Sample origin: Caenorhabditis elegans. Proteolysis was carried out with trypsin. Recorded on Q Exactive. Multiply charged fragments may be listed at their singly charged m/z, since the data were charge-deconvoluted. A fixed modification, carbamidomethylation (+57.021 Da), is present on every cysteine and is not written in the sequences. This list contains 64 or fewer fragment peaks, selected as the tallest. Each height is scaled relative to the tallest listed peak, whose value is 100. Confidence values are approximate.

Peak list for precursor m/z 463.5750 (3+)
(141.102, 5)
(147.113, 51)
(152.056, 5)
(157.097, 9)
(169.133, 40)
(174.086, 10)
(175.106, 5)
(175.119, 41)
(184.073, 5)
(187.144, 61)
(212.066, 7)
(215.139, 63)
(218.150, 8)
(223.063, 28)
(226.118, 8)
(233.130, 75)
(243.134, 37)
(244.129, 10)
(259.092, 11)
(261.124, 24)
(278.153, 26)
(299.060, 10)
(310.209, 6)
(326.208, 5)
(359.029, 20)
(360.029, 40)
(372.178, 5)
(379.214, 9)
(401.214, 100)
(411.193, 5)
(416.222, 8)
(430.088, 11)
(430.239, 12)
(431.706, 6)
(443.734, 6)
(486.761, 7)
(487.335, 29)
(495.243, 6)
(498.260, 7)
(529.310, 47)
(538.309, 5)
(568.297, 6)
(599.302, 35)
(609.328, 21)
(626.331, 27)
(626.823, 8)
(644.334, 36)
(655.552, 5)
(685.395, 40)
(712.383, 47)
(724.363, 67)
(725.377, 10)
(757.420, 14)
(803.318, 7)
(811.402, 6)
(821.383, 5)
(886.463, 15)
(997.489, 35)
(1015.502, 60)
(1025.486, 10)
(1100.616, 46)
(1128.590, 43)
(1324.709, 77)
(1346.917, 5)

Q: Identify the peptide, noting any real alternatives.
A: M(+15.99)IIEELDKPER [0.99]

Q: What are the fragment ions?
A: 175.119 (y1), 401.214 (y3), 529.310 (y4), 644.334 (y5), 757.420 (y6), 379.214 (y6++), 886.463 (y7), 443.734 (y7++), 1015.502 (y8), 1128.590 (y9), 261.124 (b2), 626.331 (y5-H2O), 997.489 (y8-H2O), 568.297 (b5-CH4SO), 233.130 (a2), 372.178 (int. IEE)

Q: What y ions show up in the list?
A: y1, y3, y4, y5, y6, y7, y8 and y9.

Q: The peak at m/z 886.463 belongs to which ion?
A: Peak at m/z 886.463, assigned y7: the last 7 residues (ELDKPER), charge 1+.

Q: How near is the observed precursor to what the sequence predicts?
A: Using the theoretical m/z of 463.5745, one obtains an error of +1.0 ppm.

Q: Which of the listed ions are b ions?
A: b2.